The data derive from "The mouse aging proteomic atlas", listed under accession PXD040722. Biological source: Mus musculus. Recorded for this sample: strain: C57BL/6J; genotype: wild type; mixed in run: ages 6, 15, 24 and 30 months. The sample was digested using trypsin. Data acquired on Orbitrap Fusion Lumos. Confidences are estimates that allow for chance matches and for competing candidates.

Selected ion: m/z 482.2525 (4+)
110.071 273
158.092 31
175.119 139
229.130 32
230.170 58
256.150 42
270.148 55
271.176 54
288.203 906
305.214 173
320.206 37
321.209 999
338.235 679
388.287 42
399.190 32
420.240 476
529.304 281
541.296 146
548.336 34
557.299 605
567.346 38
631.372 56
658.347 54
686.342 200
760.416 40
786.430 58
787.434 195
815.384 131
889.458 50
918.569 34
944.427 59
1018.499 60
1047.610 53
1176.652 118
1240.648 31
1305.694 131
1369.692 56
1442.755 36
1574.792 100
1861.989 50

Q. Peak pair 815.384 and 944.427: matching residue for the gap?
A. The spacing comes out at 129.043. That corresponds to glutamate (E), residue mass 129.043.

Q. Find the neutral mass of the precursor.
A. By the relation M = (m/z − 1.00728) × 4, M is 1924.981 Da.

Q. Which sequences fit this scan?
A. [TMTpro]-N[Deamidated]HEEEM[Oxidation]K[TMTpro]DLR
Posterior probability: 0.99

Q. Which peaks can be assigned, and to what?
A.
- imm(H), 110.07
- y1-NH3, 158.09
- y1, 175.12
- b2-H2O²⁺, 270.15
- y2-NH3, 271.18
- y2, 288.20
- intact tag, 305.21
- b4-H2O²⁺, 399.19
- b1, 420.24
- a2, 529.30
- int. K[TMTpro]D, 548.34
- b2, 557.30
- a3, 658.35
- b3, 686.34
- b4, 815.38
- y5-CH4SO, 918.57
- b5, 944.43
- y6-CH4SO, 1047.61
- y7-CH4SO, 1176.65
- y7, 1240.65
- y8-CH4SO, 1305.69
- y8, 1369.69
- y9-CH4SO, 1442.76
- b8-CH4SO, 1574.79

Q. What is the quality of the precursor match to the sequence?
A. Error 0.0 ppm vs. calculated m/z 482.2525.